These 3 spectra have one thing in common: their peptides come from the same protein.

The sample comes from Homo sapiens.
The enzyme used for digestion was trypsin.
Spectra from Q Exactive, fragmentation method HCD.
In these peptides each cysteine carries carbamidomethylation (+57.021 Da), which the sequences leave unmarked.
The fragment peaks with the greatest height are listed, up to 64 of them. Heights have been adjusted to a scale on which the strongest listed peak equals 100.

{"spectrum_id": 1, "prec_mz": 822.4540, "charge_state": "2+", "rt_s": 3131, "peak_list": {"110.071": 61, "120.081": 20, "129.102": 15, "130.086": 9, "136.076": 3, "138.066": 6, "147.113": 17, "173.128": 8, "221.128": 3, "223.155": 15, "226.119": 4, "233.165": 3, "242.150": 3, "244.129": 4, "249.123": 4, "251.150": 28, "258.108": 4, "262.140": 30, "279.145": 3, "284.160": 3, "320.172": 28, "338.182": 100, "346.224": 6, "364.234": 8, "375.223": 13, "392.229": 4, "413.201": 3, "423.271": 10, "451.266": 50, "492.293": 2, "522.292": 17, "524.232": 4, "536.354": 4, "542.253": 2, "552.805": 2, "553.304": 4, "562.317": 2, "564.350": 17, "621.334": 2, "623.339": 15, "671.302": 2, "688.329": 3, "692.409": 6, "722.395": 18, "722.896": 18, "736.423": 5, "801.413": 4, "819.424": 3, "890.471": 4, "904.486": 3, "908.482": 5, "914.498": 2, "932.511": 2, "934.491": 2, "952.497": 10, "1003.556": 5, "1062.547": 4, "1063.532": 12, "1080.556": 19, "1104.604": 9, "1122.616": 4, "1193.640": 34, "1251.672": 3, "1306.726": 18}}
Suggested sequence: SLHLIQESLTFIDK, near certain, 99%
What each peak is:
147.11 y1
262.14 y2
375.22 y3
522.29 y4
623.34 y5
736.42 y6
952.50 y8
1080.56 y9
1193.64 y10
1306.73 y11
722.40 y12(2+)
338.18 b3
451.27 b4
564.35 b5
692.41 b6
908.48 b8
1122.62 b10
129.10 y1-18
130.09 y1-17
244.13 y2-18
934.49 y8-18
1062.55 y9-18
1063.53 y9-17
320.17 b3-18
890.47 b8-18
1003.56 b9-18
1104.60 b10-18
552.81 b10-18(2+)
1251.67 b11-18
173.13 a2
423.27 a4
536.35 a5
221.13 int(TF-28)
223.16 int(LH-28)
242.15 int(IQ)
249.12 int(TF)
251.15 int(LH)
258.11 int(QE)
364.23 int(LHL)
492.29 int(HLIQ)
110.07 imm H
120.08 imm F
722.90 y12(2+) M+1

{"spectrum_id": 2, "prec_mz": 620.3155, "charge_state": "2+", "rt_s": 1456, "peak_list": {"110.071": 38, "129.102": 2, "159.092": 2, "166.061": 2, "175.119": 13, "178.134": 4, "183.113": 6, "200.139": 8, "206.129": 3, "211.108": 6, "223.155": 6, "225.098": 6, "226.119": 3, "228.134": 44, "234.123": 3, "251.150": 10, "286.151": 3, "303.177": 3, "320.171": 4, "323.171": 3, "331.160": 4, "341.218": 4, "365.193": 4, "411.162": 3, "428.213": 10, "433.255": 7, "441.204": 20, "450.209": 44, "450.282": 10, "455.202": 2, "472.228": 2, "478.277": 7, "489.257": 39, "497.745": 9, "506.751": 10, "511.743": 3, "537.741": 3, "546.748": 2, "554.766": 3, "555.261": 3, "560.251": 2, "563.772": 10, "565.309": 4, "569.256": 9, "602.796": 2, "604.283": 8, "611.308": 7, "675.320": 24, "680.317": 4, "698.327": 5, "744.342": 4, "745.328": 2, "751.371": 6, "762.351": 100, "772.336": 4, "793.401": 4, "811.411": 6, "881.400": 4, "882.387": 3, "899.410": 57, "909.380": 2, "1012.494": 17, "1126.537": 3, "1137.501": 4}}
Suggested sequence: LNLHSADWQR, near certain, 99%
What each peak is:
175.12 y1
303.18 y2
489.26 y3
604.28 y4
675.32 y5
762.35 y6
899.41 y7
450.21 y7(2+)
1012.49 y8
506.75 y8(2+)
1126.54 y9
563.77 y9(2+)
228.13 b2
341.22 b3
478.28 b4
565.31 b5
751.37 b7
286.15 y2-17
472.23 y3-17
744.34 y6-18
745.33 y6-17
881.40 y7-18
882.39 y7-17
441.20 y7-18(2+)
497.75 y8-18(2+)
554.77 y9-18(2+)
555.26 y9-17(2+)
211.11 b2-17
200.14 a2
450.28 a4
611.31 p-18(2+)
223.16 int(LH-28)
225.10 int(HS)
251.15 int(LH)
365.19 int(NLH)
411.16 int(HSAD)
110.07 imm H
159.09 imm W

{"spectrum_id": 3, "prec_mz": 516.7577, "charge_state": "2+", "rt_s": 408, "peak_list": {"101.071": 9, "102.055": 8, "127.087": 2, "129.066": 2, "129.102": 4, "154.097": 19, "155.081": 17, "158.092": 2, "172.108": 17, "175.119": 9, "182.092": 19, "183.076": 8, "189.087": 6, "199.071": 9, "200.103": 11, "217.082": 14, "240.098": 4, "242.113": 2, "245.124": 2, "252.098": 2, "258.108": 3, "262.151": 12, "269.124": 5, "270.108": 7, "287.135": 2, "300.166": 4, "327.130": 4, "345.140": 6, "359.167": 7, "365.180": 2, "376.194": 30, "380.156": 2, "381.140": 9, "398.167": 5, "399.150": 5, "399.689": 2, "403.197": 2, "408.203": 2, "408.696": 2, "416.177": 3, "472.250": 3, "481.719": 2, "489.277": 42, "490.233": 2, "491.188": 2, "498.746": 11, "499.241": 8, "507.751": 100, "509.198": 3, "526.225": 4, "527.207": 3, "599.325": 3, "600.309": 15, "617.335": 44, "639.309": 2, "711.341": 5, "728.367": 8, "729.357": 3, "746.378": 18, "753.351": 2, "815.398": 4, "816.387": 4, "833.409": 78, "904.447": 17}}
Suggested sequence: QASEQLNSR, near certain, 99%
What each peak is:
175.12 y1
262.15 y2
376.19 y3
489.28 y4
617.34 y5
746.38 y6
833.41 y7
904.45 y8
200.10 b2
287.14 b3
416.18 b4
158.09 y1-17
245.12 y2-17
359.17 y3-17
472.25 y4-17
599.33 y5-18
600.31 y5-17
300.17 y5-18(2+)
728.37 y6-18
729.36 y6-17
365.18 y6-17(2+)
815.40 y7-18
816.39 y7-17
408.20 y7-18(2+)
408.70 y7-17(2+)
182.09 b2-18
183.08 b2-17
269.12 b3-18
270.11 b3-17
398.17 b4-18
399.15 b4-17
526.23 b5-18
527.21 b5-17
639.31 b6-18
753.35 b7-18
101.07 a1
172.11 a2
507.75 p-18(2+)
189.09 int(SE-28)
199.07 int(SE-18)
217.08 int(SE)
240.10 int(EQ-18)
258.11 int(EQ)
327.13 int(SEQ-18)
345.14 int(SEQ)
102.06 imm E

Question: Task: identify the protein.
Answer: Dystrophin (DMD, P11532).